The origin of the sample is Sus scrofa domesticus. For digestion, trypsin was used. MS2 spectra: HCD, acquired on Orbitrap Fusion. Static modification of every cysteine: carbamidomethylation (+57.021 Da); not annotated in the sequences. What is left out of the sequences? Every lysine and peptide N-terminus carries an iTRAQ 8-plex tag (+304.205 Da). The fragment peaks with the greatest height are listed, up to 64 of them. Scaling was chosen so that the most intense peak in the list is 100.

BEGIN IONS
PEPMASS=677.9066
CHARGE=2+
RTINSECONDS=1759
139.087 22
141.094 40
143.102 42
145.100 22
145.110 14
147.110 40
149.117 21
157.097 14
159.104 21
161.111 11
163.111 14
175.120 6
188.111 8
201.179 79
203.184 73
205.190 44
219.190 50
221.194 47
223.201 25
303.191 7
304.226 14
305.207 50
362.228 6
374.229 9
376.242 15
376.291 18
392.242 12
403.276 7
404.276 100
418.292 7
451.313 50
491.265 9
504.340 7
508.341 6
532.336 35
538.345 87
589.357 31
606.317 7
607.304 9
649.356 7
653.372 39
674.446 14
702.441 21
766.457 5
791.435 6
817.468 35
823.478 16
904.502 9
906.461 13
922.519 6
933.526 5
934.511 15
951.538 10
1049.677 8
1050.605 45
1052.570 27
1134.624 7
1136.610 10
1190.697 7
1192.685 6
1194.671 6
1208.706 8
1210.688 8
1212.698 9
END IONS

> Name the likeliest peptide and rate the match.
VQGLN[+0.9840]SK
Match confidence: 99%

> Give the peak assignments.
404.276 is b_1 | 451.313 is y_1 | 504.340 is a_2 | 532.336 is b_2 | 538.345 is y_2 | 589.357 is b_3 | 653.372 is y_3 | 674.446 is a_4 | 702.441 is b_4 | 766.457 is y_4 | 817.468 is b_5 | 823.478 is y_5 | 904.502 is b_6 | 933.526 is y_6-H2O | 934.511 is y_6-NH3 | 951.538 is y_6